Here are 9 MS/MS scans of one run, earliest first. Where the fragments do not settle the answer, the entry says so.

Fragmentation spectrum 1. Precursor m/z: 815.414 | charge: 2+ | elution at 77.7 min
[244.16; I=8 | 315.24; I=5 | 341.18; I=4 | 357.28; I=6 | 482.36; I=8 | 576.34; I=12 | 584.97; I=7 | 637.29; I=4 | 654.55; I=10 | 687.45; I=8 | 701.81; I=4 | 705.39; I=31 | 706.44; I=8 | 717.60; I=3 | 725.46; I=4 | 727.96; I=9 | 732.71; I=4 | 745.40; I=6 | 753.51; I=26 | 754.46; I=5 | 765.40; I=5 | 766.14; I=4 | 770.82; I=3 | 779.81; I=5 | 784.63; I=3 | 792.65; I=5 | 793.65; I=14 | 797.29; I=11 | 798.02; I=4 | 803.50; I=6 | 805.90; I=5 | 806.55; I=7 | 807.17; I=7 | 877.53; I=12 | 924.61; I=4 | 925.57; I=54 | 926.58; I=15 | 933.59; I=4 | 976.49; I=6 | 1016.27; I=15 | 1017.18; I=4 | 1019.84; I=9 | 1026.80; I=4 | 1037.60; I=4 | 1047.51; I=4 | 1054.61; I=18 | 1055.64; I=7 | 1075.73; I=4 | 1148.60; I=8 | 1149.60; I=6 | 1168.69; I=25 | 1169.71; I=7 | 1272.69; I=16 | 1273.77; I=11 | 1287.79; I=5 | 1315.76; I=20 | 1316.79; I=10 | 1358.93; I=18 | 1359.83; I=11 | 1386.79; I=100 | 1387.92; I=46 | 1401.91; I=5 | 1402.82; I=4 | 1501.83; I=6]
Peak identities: 244.16: y2 +PK; 315.24: y3 +A; 576.34: y6 +GGF; 705.39: y7 +E; 877.53: y9 +GD; 976.49: y10 +V; 1047.51: y11 +A; 1148.60: y12 +T; 482.36: b4; 654.55: b6 +TA; 753.51: b7 +V; 925.57: b9 +GD; 1054.61: b10 +E; 1168.69: b12 +GG; 1315.76: b13 +F; 1386.79: b14 +A; 687.45: y7-H2O; 803.50: y8-NH3; 637.29: b6-NH3; 792.65: b8-H2O; 793.65: b8-NH3; 1037.60: b10-NH3; 725.46: a7; 1287.79: a13; 806.55: precursor-H2O++; 706.44: y7 13C; 754.46: b7 13C; 926.58: b9 13C; 1055.64: b10 13C; 1149.60: y12 13C; 1169.71: b12 13C; 1316.79: b13 13C; 1387.92: b14 13C
Call: [Delta:H(2)C(2)]-RGLETAVGDEGGFAPK - 0.75; else other - 0.25

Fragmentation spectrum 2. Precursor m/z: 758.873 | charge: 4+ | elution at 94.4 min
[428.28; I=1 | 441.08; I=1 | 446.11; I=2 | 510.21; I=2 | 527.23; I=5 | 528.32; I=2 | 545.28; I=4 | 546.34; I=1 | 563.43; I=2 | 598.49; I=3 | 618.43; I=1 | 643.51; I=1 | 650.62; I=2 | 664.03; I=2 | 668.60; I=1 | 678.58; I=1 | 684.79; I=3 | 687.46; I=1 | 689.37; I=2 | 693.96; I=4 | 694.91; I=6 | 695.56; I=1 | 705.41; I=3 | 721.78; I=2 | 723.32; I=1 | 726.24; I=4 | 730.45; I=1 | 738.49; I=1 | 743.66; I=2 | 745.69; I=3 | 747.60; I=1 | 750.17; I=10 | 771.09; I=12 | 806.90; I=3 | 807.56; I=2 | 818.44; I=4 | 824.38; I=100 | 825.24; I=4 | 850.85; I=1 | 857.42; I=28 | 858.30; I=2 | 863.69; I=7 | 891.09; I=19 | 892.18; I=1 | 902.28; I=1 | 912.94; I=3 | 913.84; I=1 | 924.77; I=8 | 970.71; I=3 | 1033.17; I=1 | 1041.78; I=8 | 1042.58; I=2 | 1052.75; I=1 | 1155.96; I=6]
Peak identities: 598.49: y10++; 1041.78: y18++; 694.91: y18+++; 1155.96: y20++ +PM; 771.09: y20+++; 824.38: y21+++ +C[Carbamidomethyl]; 857.42: y22+++ +V; 891.09: y23+++ +T; 924.77: y24+++ +T; 545.28: b6-H2O; 705.41: b7-H2O; 546.34: b6-H2O 13C
Call: GGFTTVC[Carbamidomethyl]PMPNTR[Label:13C(6)15N(4)]PVPDSVEHFEALQK[Label:13C(6)15N(2)] - 0.90

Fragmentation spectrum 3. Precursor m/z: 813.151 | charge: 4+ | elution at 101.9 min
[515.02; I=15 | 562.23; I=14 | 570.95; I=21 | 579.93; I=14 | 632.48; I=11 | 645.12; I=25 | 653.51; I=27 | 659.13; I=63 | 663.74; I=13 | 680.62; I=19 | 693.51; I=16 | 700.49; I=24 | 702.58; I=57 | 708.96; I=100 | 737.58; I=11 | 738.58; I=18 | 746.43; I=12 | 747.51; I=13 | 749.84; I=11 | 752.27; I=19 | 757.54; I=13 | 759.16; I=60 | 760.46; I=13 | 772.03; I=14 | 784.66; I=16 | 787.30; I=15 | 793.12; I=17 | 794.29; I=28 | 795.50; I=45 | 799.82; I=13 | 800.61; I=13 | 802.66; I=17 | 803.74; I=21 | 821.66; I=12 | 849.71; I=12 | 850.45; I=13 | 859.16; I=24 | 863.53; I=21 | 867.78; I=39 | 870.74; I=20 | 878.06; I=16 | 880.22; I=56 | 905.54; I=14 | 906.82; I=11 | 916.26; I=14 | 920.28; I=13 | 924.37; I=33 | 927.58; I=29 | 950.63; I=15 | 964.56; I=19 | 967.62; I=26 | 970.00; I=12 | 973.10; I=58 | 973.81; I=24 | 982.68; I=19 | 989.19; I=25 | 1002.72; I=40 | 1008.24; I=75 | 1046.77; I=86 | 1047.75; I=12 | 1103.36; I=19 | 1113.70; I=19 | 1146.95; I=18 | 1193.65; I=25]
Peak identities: none
Call: none found

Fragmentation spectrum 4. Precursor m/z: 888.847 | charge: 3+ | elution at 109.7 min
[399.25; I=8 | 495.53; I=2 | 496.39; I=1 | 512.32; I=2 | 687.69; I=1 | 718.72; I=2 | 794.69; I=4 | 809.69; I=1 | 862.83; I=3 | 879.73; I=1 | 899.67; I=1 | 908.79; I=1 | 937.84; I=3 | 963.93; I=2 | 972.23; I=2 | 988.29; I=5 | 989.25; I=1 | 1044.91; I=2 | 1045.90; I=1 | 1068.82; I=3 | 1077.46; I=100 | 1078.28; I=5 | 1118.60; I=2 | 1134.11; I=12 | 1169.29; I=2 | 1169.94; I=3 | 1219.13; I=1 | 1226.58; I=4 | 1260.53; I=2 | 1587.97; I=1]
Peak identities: 1587.97: y15; 794.69: y15++; 972.23: y18++ +QNI; 1134.11: y21++ +LPL; 1226.58: y23++ +NA; 399.25: b4; 512.32: b5 +L; 1077.46: y20++ or b10
Call: [Carbamidomethyl]-VGNALPLQNIPVGTVVHNIELKPGK - 0.40; else other - 0.60

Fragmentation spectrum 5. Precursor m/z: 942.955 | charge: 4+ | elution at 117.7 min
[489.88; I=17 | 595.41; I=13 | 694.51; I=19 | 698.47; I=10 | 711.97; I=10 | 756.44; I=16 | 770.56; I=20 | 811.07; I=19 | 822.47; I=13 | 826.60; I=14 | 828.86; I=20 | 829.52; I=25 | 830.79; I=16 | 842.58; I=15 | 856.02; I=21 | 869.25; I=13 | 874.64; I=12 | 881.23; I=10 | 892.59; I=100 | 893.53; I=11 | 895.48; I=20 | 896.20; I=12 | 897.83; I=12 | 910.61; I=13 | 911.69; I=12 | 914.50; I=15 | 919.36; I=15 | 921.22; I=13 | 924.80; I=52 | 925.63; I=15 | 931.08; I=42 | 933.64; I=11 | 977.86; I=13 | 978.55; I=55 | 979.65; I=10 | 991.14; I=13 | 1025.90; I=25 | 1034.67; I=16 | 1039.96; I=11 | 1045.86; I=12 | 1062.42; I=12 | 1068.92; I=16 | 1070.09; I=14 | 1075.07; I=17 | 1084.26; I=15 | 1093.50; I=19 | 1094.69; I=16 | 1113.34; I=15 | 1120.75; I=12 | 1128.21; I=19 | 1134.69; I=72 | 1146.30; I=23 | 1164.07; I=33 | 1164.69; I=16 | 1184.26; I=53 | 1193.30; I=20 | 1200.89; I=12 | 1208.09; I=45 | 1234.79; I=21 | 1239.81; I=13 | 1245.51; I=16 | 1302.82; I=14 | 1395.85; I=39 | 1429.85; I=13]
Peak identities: 881.23: y7; 978.55: y8 +P; 489.88: y8++; 1093.50: y9 +D; 895.48: b18++; 1164.07: b23++; 1245.51: b24++ +Y; 1302.82: b25++ +N; 892.59: b26+++ +A; 1395.85: b27++ +D; 931.08: b27+++; 1208.09: b34+++; 822.47: b8-H2O; 979.65: y8 13C; 1094.69: y9 13C
Call: AKNVADQIGATTHVGNVLSSDTFYNADPTFNDAWK picked at isotope +1 - 0.90

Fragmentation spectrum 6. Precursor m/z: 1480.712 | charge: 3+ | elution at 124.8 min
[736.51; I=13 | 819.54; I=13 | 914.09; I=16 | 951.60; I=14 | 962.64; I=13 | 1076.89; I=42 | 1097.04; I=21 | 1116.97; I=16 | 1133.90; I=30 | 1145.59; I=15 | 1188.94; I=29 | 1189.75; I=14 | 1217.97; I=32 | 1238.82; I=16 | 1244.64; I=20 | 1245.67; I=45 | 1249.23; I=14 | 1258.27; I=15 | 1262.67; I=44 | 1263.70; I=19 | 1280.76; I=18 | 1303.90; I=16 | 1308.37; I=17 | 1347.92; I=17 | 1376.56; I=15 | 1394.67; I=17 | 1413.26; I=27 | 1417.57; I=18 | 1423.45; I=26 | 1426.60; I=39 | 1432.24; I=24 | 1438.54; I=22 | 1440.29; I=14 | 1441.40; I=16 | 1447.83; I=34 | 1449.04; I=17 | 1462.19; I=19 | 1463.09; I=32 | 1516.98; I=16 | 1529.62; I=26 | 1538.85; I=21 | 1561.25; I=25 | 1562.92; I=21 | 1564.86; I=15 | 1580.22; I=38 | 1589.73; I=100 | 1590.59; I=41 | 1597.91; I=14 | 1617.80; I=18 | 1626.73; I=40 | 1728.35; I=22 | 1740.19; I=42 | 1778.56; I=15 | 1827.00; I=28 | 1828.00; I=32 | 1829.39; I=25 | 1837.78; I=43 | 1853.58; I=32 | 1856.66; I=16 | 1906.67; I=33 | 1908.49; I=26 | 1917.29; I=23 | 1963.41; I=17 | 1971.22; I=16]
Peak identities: 736.51: y6; 962.64: y8 +LL; 1188.94: y10 +PE; 1245.67: y11 +G; 1447.83: y13 +TT; 1827.00: y16 +HEL; 914.09: y16++; 1076.89: y19++ +PEV; 1217.97: y22++ +PAN[Deamidated]; 1589.73: y28++; 1837.78: y32++; 1906.67: y33++ +H; 1971.22: y34++ +E; 1262.67: b10; 1258.27: b21++; 1376.56: b23++ +VH; 1626.73: b28++; 1740.19: b30++ +PE; 1917.29: b33++ +LLQ; 1244.64: b10-H2O; 1597.91: b13-H2O; 1249.23: b21-H2O++; 1538.85: b26-H2O++; 1617.80: b28-H2O++; 1413.26: y25++ or b36+++; 1189.75: y10 13C; 1263.70: b10 13C; 1828.00: y16 13C
Call: ELKEEHGYFEPQQFENPAN[Deamidated]PEVHELTTGPELLQQFEGK - 0.45; else ELKEEHGYFEPQQFEN[Deamidated]PANPEVHELTTGPELLQQFEGK - 0.20; else ELKEEHGYFEPQQFENPANPEVHELTTGPELLQQFEGK picked at isotope +1 - 0.05; else other - 0.30

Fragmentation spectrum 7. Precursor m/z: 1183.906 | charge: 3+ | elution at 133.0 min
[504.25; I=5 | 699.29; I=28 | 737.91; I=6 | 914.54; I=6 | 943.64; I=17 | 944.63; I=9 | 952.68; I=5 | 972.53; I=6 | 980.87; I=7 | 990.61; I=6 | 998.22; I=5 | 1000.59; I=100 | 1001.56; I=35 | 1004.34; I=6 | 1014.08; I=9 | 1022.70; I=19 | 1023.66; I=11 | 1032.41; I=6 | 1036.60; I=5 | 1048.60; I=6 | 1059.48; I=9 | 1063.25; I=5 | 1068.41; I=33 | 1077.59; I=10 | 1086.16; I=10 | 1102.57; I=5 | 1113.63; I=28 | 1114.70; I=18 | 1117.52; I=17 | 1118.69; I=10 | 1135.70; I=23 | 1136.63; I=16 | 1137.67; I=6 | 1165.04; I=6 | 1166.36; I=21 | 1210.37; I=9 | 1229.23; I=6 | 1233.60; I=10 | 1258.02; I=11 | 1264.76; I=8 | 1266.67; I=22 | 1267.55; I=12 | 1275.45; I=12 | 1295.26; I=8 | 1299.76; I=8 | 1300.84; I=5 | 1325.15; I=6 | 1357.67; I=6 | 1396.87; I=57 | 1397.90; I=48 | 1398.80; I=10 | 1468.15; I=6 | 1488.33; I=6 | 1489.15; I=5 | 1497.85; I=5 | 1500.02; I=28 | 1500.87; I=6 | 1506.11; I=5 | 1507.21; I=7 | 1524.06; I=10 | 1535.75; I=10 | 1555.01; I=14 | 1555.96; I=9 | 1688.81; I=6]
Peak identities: 504.25: y4; 943.64: y8; 1000.59: y9 +G; 1113.63: y10 +L; 1299.76: y11 +W; 1396.87: y12 +P; 699.29: y12++; 1497.85: y13 +T; 1555.01: y14 +G; 1086.16: y20++; 1022.70: b9; 1135.70: b10 +I; 998.22: b18++; 1275.45: b23++; 1068.41: b20-H2O++; 944.63: y8 13C; 1001.56: y9 13C; 1023.66: b9 13C; 1114.70: y10 13C; 1136.63: b10 13C; 1300.84: y11 13C; 1397.90: y12 13C; 1555.96: y14 13C
Call: EQSNIEHIAIGWQSEGNTGTPWLGPDVQDLTR picked at isotope +1 - 0.60; else EQSNIEHIAIGWQSEGN[Deamidated]TGTPWLGPDVQDLTR - 0.15; else other - 0.25

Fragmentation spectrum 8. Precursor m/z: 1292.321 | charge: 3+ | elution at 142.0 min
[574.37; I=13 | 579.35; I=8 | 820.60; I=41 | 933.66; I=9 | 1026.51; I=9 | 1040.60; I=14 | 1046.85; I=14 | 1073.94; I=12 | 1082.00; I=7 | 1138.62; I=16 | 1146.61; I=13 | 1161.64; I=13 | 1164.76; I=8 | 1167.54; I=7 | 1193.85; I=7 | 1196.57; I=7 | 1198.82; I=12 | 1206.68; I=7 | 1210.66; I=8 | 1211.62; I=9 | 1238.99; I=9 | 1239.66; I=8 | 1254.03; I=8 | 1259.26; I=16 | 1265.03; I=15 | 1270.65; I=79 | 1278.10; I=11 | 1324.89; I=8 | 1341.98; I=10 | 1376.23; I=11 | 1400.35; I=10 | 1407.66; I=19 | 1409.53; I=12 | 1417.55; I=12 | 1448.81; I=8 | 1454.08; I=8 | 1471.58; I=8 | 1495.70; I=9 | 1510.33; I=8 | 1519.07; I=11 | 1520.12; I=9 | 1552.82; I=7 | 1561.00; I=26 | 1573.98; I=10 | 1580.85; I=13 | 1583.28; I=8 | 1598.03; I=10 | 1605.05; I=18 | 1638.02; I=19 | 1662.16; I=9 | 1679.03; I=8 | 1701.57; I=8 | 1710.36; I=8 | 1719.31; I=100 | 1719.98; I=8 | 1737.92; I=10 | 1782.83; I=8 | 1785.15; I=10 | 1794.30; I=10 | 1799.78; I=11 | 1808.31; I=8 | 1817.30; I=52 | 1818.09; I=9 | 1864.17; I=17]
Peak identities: 820.60: y8; 1046.85: y10 +IL; 1324.89: y12 +FM; 1454.08: y13 +E; 1799.78: y16 +AFQ; 1210.66: y22++; 1254.03: y23++ +S; 1719.31: y32++; 1817.30: y34++ +PV; 1040.60: b9; 1073.94: b21++; 1211.62: b23++ +FQ; 1409.53: y27-H2O++; 1710.36: y32-H2O++; 1138.62: b22-H2O++; 933.66: y9 or b18++
Call: QLPVPMM[Oxidation]NIVN[Deamidated]GGSHSDAPIAFQEFMILPVGATTFK - 0.40; else QLPVPMM[Oxidation]NIVNGGSHSDAPIAFQEFMILPVGATTFK picked at isotope +1 - 0.30; else QLPVPM[Oxidation]MNIVNGGSHSDAPIAFQEFMILPVGATTFK picked at isotope +1 - 0.10; else QLPVPMM[Oxidation]N[Deamidated]IVNGGSHSDAPIAFQEFMILPVGATTFK - 0.10

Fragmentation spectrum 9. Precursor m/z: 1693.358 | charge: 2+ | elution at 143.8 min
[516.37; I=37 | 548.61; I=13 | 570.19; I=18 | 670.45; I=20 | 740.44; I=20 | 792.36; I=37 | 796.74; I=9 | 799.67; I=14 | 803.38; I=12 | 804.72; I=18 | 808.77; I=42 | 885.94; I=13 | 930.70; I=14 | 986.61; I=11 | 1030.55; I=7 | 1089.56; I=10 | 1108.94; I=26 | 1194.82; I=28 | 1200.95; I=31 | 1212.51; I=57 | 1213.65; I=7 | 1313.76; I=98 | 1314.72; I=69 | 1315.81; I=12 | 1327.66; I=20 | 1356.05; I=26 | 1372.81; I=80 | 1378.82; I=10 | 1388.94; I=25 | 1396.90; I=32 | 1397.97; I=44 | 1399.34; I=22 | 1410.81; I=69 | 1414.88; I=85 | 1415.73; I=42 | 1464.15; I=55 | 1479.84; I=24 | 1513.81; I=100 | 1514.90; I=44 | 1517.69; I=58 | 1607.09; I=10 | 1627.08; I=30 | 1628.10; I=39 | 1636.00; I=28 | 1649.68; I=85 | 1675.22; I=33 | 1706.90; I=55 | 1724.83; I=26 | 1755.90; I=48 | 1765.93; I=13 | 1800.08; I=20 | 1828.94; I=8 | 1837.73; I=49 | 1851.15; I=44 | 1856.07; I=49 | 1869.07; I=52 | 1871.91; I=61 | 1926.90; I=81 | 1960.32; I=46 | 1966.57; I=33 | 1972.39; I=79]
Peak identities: 1212.51: y11; 1313.76: y12 +T; 1414.88: y13 +T; 1513.81: y14 +V; 1627.08: y15 +I; 1755.90: y16 +E; 1869.07: y17 +L; 792.36: b7; 1388.94: b13; 1871.91: b17; 740.44: y7-H2O; 986.61: b9-H2O; 1213.65: y11 13C; 1314.72: y12 13C; 1415.73: y13 13C; 1514.90: y14 13C
Call: FGSGWAWLVVNNGQLEIVTTPNQDNPLTEGK picked at isotope +1 - 0.75; else FGSGWAWLVVNN[Deamidated]GQLEIVTTPNQDNPLTEGK - 0.10; else other - 0.15

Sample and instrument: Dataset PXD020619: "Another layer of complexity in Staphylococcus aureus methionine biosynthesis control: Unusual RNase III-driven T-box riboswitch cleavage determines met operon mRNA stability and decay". Taxon: Staphylococcus aureus subsp. aureus str. Newman. The proteins had been digested by trypsin. Ions fragmented via CID. Low-resolution MS/MS; allow 0.5 m/z on fragment masses.